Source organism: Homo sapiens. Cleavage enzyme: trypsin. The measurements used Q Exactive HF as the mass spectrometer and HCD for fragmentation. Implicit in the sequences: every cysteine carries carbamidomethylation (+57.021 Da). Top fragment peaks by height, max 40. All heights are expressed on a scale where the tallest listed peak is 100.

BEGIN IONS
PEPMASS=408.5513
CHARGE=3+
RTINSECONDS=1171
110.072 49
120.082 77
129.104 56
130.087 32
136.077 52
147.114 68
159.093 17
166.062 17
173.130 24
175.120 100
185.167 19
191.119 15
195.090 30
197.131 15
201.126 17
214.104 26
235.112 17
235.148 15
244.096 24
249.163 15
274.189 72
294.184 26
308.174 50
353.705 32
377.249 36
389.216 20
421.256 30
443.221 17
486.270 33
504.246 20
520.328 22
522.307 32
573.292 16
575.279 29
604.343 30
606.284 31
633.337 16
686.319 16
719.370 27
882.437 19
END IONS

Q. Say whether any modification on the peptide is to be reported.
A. None.

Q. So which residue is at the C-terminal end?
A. The residue is arginine (R).

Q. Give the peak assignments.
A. imm. H at 110.072, y1 at 175.120, b2 at 195.090, y2 at 274.189, b3 at 308.174, y3 at 389.216, b4 at 421.256, y4 at 504.246, b5 at 520.328, y5 at 575.279, y6-H2O at 686.319

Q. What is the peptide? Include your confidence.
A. GHLLVEADDVR, 0.99

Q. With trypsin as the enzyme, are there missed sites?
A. None.

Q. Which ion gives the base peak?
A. The m/z 175.120 peak is y1, meaning the last residue (R), charge 1+.